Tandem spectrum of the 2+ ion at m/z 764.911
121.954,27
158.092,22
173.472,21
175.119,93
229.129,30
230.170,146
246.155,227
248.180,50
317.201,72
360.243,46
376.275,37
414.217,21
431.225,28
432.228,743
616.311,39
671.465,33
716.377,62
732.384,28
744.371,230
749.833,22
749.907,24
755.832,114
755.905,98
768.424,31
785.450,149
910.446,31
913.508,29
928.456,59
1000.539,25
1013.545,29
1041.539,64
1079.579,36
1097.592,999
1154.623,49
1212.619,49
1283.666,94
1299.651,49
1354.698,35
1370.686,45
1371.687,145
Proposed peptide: [TMT6plex]-SDPSQPSLLEAR
Estimated probability: 99%
Close rivals: none close
Modified residues: a TMT 6/10/11-plex tag on the N-terminus
Chemical formula: C62[13C]4H110N17[15N]O23
Cleavages seen: 10 of 11
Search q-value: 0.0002
Protein match: Anthranilate phosphoribosyltransferase-like protein (CTHT_0034800, G0S6G1)
Position in protein: 228-239
Species: Chaetomium thermophilum
Neutral mass: 1527.807 Da
Residues whose order the peaks leave open: P6-S7
What each peak is: y_1-NH3 (158.092), y_1 (175.119), y_2-NH3 (229.129), intact tag (230.170), y_2 (246.155), b_1 (317.201), b_2-H2O (414.217), b_2 (432.228), b_4 (616.311), a_5 (716.377), b_5 (744.371), parent-H2O²⁺ (755.905), y_7-NH3 (768.424), y_7 (785.450), b_7-H2O (910.446), y_8 (913.508), b_7 (928.456), y_9 (1000.539), a_8 (1013.545), b_8 (1041.539), y_10-H2O (1079.579), y_10 (1097.592), b_9 (1154.623), y_11 (1212.619), b_10 (1283.666), b_11 (1354.698)

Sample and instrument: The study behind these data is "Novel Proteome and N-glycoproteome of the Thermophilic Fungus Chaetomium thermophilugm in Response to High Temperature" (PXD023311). This one is from Thermochaetoides thermophila. The sample: strain: CGMCC 3.17990; material: mycelium; medium: CCM medium; time: 3 days growth; temperature: 30, 50 and 55 °C mixed in one TMT set; fraction: 10. Protease used: trypsin. How were the spectra acquired? On Q Exactive Plus, using HCD.